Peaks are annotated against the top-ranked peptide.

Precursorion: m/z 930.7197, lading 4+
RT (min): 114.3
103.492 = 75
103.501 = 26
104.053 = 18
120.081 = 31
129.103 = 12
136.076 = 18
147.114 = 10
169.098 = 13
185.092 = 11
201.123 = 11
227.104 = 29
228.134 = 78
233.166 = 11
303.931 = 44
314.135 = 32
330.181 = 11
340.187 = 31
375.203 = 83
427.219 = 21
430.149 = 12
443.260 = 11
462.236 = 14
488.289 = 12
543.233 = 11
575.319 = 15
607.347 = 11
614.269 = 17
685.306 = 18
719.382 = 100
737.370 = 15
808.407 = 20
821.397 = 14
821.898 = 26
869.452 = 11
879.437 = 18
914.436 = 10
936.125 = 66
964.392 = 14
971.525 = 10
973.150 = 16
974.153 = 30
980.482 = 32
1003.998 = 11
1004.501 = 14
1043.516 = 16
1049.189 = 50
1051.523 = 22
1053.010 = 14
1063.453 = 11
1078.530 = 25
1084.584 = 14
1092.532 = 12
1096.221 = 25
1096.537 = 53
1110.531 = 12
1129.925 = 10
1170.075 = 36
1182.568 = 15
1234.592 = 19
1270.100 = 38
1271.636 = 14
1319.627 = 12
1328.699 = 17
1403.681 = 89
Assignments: y20^2 1053.010, y21^2 +S 1096.537, y22^2 +F 1170.075, y23^2 +E 1234.592, y24^2 +A 1270.100, y25^2 +V 1319.627, y27^2 +PA 1403.681, y27^3 936.125, y30^3 +PEL 1049.189, b2 +LN 228.134, b3 +F 375.203, b4 +L 488.289, b5 +S 575.319, b34^3 1182.568, y16-17^2 821.898, int(PA) 169.098, int(SP) 185.092, int(LS) 201.123, int(PE) 227.104, int(SPE) 314.135, int(PEL) 340.187, int(LSPE) 427.219, int(NFLS) 462.236, int(PELPAV) 607.347, Imm-M 104.053, Imm-F 120.081
Peptide matches:
1. LNFLSPELPAVAEFSTNETMGHSADRLAAAFAVSR (prob. 90%)
Modified residues: none; Calculated monoisotopic mass: 3718.8413 Da; Mass error: +2.2 ppm; Share of listed intensity explained: 52%; Bond coverage: 12 of 34; Protein match: Trifunctional enzyme subunit beta, mitochondrial (Hadhb, Q99JY0); Position in protein: 205-239; Observed mass: 3718.850 Da; Order taken from the database: L1-N2, P6-L8, P9-A10, T16-S34

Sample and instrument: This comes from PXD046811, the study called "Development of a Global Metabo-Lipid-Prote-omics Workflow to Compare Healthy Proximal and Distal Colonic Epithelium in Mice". Source species: Mus musculus. Experimental condition: genotype: wild type; health: healthy. The proteins had been digested by trypsin. Measured on Q Exactive HF-X (HCD).